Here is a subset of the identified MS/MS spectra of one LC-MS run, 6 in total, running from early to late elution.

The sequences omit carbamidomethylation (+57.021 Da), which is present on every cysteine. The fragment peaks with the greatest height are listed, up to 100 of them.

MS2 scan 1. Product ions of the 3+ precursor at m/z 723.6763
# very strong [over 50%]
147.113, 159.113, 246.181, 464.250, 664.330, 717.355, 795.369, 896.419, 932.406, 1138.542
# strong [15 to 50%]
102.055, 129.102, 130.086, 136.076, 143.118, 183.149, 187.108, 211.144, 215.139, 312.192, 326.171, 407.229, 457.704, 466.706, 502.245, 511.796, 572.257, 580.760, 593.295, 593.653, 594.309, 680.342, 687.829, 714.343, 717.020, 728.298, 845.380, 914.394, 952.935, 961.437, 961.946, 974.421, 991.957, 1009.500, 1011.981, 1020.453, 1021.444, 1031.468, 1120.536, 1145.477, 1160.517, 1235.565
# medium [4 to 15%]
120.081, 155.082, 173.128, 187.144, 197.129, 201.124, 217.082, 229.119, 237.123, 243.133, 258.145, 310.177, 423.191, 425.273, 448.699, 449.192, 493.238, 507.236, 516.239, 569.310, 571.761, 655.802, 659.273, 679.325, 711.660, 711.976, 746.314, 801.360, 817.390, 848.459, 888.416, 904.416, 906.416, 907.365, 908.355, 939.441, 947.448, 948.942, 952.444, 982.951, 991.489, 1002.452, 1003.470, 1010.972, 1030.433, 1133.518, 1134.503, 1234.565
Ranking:
1. SVSGRDENSVELTMAEGPYK: very strong
Calculated mass: 2168.0056 Da | Precursor error: +0.7 ppm | Bond coverage: 13 of 19 | Residues the ladder does not order: S1-V2, S3-N8
Peak annotations: 896.42 [y8] | 159.11 [a2] | 664.33 [y6] | 795.37 [y7] | 147.11 [y1] | 464.25 [y4] | 1138.54 [y10] | 932.41 [b9] | 129.10 [y1-H2O] | 187.11 [b2] | 136.08 [imm. Y] | 130.09 [y1-NH3] | 991.96 [y18++] | 1160.52 [b11] | 1009.50 [y9] | 593.30 [y5] | 1031.47 [b10] | 914.39 [b9-H2O] | 215.14 [int(LT)] | 102.06 [imm. E] | 845.38 [b8] | 457.70 [b9-H2O++] | 580.76 [b11++] | 1120.54 [y10-H2O] | 407.23 [y3] | 466.71 [b9++] | 687.83 [b13++] | 516.24 [b10++] | 507.24 [b10-H2O++] | 229.12 [int(VE)] | 982.95 [y18-H2O++] | 201.12 [int(VE-CO)] | 991.49 [y9-H2O] | 155.08 [int(GP)] | 197.13 [int(LT-H2O)] | 904.42 [a9] | 571.76 [b11-H2O++] | 939.44 [y17-H2O++] | 310.18 [y2] | 187.14 [int(LT-CO)] | 243.13 [int(EL)] | 423.19 [b8++]
Apparently also in the isolation window: PLTLIDEEEEEK/2 at m/z 722.86, with 211.14 [b2] | 312.19 [b3] | 425.27 [b4] | 1133.52 [y9] | 1234.57 [y10]

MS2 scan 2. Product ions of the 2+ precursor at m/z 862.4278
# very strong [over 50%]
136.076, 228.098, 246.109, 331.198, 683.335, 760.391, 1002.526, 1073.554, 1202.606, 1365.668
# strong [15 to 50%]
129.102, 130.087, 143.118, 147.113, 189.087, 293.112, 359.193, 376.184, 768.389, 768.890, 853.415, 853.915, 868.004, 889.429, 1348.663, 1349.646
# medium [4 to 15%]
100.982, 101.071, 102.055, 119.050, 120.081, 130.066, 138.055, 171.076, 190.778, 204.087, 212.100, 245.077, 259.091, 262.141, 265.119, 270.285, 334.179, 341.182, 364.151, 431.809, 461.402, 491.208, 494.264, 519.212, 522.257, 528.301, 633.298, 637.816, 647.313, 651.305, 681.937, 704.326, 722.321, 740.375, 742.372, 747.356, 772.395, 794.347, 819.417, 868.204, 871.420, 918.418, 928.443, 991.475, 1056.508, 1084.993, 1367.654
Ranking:
1. STGIYEALELRDNDK: very strong
Calculated mass: 1722.8424 Da | Precursor error: -0.8 ppm | Bond coverage: 13 of 14 | Residues the ladder does not order: S1-T2
Peak annotations: 1365.67 [y11] | 1073.55 [y9] | 331.20 [a4] | 228.10 [b3-H2O] | 1202.61 [y10] | 246.11 [b3] | 683.34 [y11++] | 760.39 [y6] | 1002.53 [y8] | 136.08 [imm. Y] | 147.11 [y1] | 768.89 [y13++ iso1] | 889.43 [y7] | 768.39 [y13++] | 853.92 [prec-NH3++] | 359.19 [b4] | 129.10 [y1-H2O] | 853.42 [prec-H2O++] | 376.18 [y3] | 1348.66 [b12] | 189.09 [b2] | 130.09 [y1-NH3] | 293.11 [int(YE)] | 364.15 [int(YEA)] | 647.31 [y5] | 102.06 [imm. E] | 262.14 [y2] | 704.33 [b7-H2O] | 522.26 [b5] | 871.42 [y7-H2O] | 633.30 [b6-H2O] | 494.26 [a5] | 341.18 [b4-H2O] | 265.12 [int(YE-CO)] | 651.31 [b6] | 171.08 [b2-H2O] | 334.18 [int(GIY)] | 491.21 [y4]

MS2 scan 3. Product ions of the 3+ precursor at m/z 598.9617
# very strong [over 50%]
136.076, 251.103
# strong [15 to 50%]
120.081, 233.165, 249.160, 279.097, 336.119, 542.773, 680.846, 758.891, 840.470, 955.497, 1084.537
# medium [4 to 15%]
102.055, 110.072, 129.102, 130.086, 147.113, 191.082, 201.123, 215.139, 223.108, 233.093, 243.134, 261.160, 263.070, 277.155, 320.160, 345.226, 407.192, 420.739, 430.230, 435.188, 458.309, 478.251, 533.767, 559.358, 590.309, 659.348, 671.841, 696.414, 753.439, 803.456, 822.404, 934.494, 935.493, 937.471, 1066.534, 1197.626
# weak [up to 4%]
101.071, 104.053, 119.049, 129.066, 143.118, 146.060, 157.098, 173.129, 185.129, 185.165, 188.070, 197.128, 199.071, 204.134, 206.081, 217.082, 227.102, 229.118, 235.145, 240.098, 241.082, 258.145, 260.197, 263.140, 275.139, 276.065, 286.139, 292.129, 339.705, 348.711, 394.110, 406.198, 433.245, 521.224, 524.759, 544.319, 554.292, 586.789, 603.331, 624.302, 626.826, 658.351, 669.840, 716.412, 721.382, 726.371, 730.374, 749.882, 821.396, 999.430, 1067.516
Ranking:
1. DYGVYLEDSGHTLRGL: very strong
Calculated mass: 1793.8584 Da | Precursor error: +2.7 ppm | Bond coverage: 12 of 15 | Residues the ladder does not order: D1-Y2, R14-L16
Peak annotations: 251.10 [a2] | 136.08 [imm. Y] | 336.12 [b3] | 680.85 [y12++] | 279.10 [b2] | 249.16 [int(YL-CO)] | 1084.54 [y10] | 542.77 [y10++] | 955.50 [y9] | 758.89 [y14++] | 840.47 [y8] | 129.10 [int(GV-CO)] | 320.16 [int(YGV)] | 559.36 [y5] | 277.16 [int(YL)] | 533.77 [y10-H2O++] | 478.25 [y9++] | 753.44 [y7] | 671.84 [y12-H2O++] | 1197.63 [y11] | 102.06 [imm. E] | 696.41 [y6] | 458.31 [y4] | 407.19 [a4] | 215.14 [int(TL)] | 345.23 [y3] | 420.74 [y8++] | 590.31 [y11-H2O++] | 110.07 [imm. H] | 243.13 [int(LE)] | 1066.53 [y10-H2O] | 435.19 [b4] | 348.71 [y6++] | 235.15 [int(VY-CO)] | 521.22 [int(YLED)] | 157.10 [int(GV)] | 197.13 [int(TL-H2O)] | 749.88 [y14-H2O++] | 730.37 [y13++] | 263.14 [int(VY)] | 406.20 [int(YLE)] | 721.38 [y13-H2O++] | 339.71 [y6-H2O++] | 1067.52 [y10-NH3] | 433.25 [int(GVYL)]

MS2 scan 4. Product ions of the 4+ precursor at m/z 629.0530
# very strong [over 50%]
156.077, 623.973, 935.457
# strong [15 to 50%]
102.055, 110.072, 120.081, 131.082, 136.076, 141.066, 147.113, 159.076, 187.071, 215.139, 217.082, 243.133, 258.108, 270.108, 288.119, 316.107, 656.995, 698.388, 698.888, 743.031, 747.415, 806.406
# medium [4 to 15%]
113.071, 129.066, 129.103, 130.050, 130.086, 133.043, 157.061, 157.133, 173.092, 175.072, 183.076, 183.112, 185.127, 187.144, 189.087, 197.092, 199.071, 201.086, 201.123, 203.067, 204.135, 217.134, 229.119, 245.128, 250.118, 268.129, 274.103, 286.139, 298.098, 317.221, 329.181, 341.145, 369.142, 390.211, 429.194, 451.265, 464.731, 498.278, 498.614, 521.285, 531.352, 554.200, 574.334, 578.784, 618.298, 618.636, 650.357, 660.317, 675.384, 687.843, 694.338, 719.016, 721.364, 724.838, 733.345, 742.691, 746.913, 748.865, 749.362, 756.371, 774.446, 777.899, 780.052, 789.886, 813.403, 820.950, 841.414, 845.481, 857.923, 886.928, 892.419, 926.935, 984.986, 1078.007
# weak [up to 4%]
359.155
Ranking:
1. ASEAGEVPFNHEILREAYALCH: very strong
Calculated mass: 2512.1805 Da | Precursor error: +0.9 ppm | Bond coverage: 12 of 21 | Residues the ladder does not order: A1-S2, G5-E6, E12-A19
Peak annotations: 623.97 [y15+++] | 935.46 [y15++] | 156.08 [y1] | 102.06 [imm. E] | 159.08 [b2] | 187.07 [int(GE)] | 258.11 [int(EAG)] | 270.11 [b3-H2O] | 120.08 [imm. F] | 110.07 [imm. H] | 657.00 [y16+++] | 243.13 [int(EI)] | 131.08 [a2] | 141.07 [b2-H2O] | 743.03 [y19+++ iso1] | 316.11 [y2] | 288.12 [b3] | 136.08 [imm. Y] | 217.08 [int(SE)] | 215.14 [int(EI-CO)] | 719.02 [y18+++] | 201.12 [int(EV-CO)] | 886.93 [y14++] | 199.07 [int(SE-H2O)] | 813.40 [y13++] | 189.09 [int(SE-CO)] | 286.14 [int(GEV)] | 129.07 [int(AG)] | 217.13 [int(PF-CO)] | 742.69 [y19+++] | 926.94 [y15-NH3++] | 229.12 [int(EV)] | 429.19 [y3] | 756.37 [y12++] | 157.13 [int(AL-CO)] | 173.09 [int(EA-CO)] | 341.15 [b4-H2O] | 185.13 [int(AL)] | 245.13 [int(PF)] | 298.10 [y2-H2O] | 201.09 [int(EA)] | 133.04 [imm. C(cam)] | 687.84 [y11++] | 183.08 [int(EA-H2O)] | 268.13 [int(GEV-H2O)] | 984.99 [y16++] | 359.16 [b4]

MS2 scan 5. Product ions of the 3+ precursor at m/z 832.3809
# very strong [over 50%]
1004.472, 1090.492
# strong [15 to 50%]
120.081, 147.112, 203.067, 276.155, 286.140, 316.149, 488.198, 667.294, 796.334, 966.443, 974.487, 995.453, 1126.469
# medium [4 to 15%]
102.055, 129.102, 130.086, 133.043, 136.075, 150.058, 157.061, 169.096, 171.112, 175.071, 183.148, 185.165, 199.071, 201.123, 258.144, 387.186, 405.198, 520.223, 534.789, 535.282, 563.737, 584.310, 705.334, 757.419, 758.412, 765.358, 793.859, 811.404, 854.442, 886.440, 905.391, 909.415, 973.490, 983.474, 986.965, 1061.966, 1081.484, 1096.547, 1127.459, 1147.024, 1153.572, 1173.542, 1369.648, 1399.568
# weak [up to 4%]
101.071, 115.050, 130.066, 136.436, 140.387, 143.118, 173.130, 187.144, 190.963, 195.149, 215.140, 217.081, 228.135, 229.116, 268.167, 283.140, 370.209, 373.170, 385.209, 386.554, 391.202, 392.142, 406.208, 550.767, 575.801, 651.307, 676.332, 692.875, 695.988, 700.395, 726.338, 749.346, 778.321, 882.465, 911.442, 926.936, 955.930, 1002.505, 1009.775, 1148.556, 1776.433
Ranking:
1. SDIGDPLRELGSECGIEFDEEK: very strong
Calculated mass: 2494.1170 Da | Precursor error: +1.6 ppm | Bond coverage: 18 of 21 | Residues the ladder does not order: S1-D2, L7-R8, S12-E13
Peak annotations: 1004.47 [y17++] | 1090.49 [y19++] | 796.33 [y6] | 966.44 [y8] | 667.29 [y5] | 203.07 [b2] | 1126.47 [y9] | 316.15 [b3] | 286.14 [int(DIG)] | 488.20 [b5] | 276.16 [y2] | 147.11 [y1] | 120.08 [imm. F] | 995.45 [y17-H2O++] | 1369.65 [b13] | 983.47 [b9] | 129.10 [y1-H2O] | 520.22 [y4] | 1061.97 [y18++] | 258.14 [y2-H2O] | 201.12 [int(DI-CO)] | 133.04 [imm. C(cam)] | 563.74 [y9++] | 909.42 [y7] | 1153.57 [b11] | 1147.02 [y20++] | 405.20 [y3] | 387.19 [y3-H2O] | 175.07 [a2] | 1399.57 [y12] | 793.86 [b15++] | 1096.55 [b10] | 765.36 [b14++] | 130.09 [y1-NH3] | 102.06 [imm. E] | 854.44 [b8] | 199.07 [int(SE-H2O)] | 171.11 [int(IG)] | 1081.48 [y19-H2O++] | 778.32 [y6-H2O] | 676.33 [b13-H2O++] | 143.12 [int(IG-CO)] | 955.93 [y16++] | 229.12 [int(DI)] | 392.14 [int(EFD)] | 217.08 [int(SE)] | 373.17 [b4] | 130.07 [y2-NH3++]

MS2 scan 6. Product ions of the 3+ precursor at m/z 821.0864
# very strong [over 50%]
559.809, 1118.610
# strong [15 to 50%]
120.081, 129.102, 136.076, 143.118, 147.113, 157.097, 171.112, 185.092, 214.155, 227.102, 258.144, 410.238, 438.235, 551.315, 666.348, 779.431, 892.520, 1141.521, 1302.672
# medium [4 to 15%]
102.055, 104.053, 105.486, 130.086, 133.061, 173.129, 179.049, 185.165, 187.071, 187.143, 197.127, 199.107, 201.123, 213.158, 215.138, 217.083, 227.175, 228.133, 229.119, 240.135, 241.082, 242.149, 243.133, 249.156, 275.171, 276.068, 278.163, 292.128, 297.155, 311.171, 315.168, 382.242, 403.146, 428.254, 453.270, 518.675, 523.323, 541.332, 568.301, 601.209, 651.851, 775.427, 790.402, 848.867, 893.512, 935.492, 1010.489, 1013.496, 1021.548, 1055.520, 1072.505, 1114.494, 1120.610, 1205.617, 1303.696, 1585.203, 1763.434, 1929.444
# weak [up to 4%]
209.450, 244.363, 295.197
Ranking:
1. AVGSILSEGEESPSPELIDLYQK: very strong
Calculated mass: 2460.2272 Da | Precursor error: +4.1 ppm | Bond coverage: 16 of 22 | Residues the ladder does not order: A1-V2, S7-E11, P13-S14
Peak annotations: 559.81 [y9++] | 1118.61 [y9] | 666.35 [y5] | 227.10 [int(PE)] | 779.43 [y6] | 892.52 [y7] | 143.12 [a2] | 147.11 [y1] | 551.32 [y4] | 136.08 [imm. Y] | 185.09 [int(SP)] | 1302.67 [y11] | 157.10 [int(VG)] | 129.10 [y1-H2O] | 1141.52 [b12-H2O] | 171.11 [b2] | 438.24 [y3] | 410.24 [b5-H2O] | 258.14 [y2-NH3] | 201.12 [int(SI)] | 568.30 [int(PELID)] | 102.06 [imm. E] | 1021.55 [y8] | 187.07 [int(EG)] | 130.09 [y1-NH3] | 651.85 [y11++] | 228.13 [b3] | 199.11 [int(PE-CO)] | 297.16 [b4-H2O] | 1072.51 [b11] | 403.15 [int(SEGE)] | 229.12 [int(ID)] | 523.32 [b6-H2O] | 541.33 [b6] | 173.13 [int(SI-CO)] | 428.25 [b5] | 275.17 [y2] | 315.17 [b4] | 215.14 [int(EL-CO)] | 292.13 [int(YQ)] | 227.18 [int(IL)] | 453.27 [int(PELI)] | 217.08 [int(SE)] | 243.13 [int(EL)]

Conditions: Species sampled: Homo sapiens. Dissociation method: HCD.